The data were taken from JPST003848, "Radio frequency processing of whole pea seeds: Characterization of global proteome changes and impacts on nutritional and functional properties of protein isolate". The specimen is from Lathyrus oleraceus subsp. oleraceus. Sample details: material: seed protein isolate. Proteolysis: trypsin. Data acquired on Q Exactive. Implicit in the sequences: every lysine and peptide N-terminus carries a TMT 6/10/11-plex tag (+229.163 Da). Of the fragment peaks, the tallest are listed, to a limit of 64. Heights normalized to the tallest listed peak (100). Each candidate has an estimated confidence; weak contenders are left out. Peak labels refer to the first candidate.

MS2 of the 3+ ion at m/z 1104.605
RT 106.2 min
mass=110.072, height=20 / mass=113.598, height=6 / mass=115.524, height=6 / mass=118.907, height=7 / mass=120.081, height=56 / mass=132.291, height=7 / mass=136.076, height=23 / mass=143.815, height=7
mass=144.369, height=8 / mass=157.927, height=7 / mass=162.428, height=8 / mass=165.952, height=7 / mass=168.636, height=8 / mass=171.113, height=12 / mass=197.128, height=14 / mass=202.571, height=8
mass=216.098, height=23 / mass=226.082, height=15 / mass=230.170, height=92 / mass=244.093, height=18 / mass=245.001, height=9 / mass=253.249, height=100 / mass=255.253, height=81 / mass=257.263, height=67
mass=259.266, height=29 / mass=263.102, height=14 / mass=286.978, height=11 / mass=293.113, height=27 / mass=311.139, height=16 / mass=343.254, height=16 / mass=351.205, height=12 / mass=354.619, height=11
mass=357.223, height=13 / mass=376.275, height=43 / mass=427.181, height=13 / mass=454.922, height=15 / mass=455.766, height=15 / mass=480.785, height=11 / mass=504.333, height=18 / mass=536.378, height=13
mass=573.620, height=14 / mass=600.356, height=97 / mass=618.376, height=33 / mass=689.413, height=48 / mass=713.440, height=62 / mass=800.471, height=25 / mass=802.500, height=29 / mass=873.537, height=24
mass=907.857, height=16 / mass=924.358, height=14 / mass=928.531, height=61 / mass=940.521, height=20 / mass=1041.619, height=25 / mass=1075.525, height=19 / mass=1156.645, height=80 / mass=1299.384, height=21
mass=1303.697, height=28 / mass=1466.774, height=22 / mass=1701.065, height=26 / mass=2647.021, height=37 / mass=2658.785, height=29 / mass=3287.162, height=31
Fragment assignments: immonium F = 120.08, immonium Y = 136.08, internal GL = 171.11, internal SQ = 216.10, internal NE-H2O = 226.08, cleaved tag = 230.17, internal NE = 244.09, internal DF = 263.10, internal YE = 293.11, internal FY = 311.14, y1 = 376.28, y2 = 504.33, b4 = 600.36, y3 = 618.38, y4 = 689.41, b5 = 713.44, b6 = 800.47, y5 = 802.50, y6 = 873.54, b7 = 928.53, b8 = 1041.62, b9 = 1156.65, b10 = 1303.70, b11 = 1466.77
Peptide: AGLEISQIDFYEINEAFAVVALANQK [confident]
PTMs: only the fixed ones
Formula: C146[13C]8H241N33[15N]2O45
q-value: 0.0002
Taxon: Pisum sativum
Neutral mass: 3310.793 Da